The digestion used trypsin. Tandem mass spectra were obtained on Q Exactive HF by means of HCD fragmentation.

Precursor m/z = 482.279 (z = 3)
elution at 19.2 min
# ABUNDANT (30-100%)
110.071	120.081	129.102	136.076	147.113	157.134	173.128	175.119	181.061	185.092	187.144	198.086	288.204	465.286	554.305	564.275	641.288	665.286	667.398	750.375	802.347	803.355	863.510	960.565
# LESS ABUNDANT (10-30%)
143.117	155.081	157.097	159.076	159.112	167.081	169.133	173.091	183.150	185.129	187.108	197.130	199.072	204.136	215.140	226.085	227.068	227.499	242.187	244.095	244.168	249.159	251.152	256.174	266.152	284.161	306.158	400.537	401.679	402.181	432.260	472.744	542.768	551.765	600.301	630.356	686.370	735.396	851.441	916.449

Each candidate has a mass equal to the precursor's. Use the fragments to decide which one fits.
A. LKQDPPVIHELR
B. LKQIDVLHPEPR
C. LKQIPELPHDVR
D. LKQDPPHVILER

The answer is A, LKQDPPVIHELR.

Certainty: 0.99
Ion assignments:
  175.119 y1
  288.204 y2
  554.305 y4
  667.398 y5
  863.510 y7
  432.260 y7 2+
  960.565 y8
  242.187 b2
  110.071 immonium H